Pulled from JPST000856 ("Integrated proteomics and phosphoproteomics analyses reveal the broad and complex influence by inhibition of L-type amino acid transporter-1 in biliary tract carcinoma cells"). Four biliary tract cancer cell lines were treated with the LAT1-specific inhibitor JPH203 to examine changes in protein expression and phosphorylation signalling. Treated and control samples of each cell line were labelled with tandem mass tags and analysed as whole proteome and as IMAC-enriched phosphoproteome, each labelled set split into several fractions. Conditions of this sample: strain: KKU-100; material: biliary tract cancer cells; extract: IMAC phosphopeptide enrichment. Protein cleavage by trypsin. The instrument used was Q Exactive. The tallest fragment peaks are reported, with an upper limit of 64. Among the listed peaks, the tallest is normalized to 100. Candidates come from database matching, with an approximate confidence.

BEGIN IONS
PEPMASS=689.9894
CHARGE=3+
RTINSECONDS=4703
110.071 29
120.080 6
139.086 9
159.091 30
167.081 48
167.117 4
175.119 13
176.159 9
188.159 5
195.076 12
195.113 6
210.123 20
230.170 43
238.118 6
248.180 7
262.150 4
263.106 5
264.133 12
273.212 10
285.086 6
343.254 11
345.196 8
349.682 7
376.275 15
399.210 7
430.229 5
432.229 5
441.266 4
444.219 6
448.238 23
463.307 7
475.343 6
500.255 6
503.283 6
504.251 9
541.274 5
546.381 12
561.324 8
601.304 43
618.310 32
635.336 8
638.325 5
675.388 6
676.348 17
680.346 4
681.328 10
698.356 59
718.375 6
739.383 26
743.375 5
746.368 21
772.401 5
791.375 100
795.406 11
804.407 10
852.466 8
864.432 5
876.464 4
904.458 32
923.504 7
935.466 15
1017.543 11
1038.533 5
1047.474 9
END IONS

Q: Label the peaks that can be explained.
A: 175.119 [y1 +R]; 262.150 [y2 +S]; 399.210 [y3 +H]; 500.255 [y4 +T]; 343.254 [b1 +[TMT6plex]-I]; 503.283 [b2 +C[Carbamidomethyl]]; 618.310 [b3 +D]; 746.368 [b4 +Q]; 1047.474 [b6 +WD]; 739.383 [y7-H3PO4]; 852.466 [y8-H3PO4]; 923.504 [y9-H3PO4]; 1038.533 [y10-H3PO4]; 718.375 [a4]; 110.071 [immonium H]; 159.091 [immonium W]; 230.170 [whole tag]

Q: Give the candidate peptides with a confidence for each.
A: [TMT6plex]-IC[Carbamidomethyl]DQWDALGS[Phospho]LTHSR
Assignment confidence: very likely, 95%

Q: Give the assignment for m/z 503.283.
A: m/z 503.283 is labelled b2, which refers to the first 2 residues (IC), charge 1+.

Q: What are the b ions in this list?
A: b1, b2, b3, b4 and b6.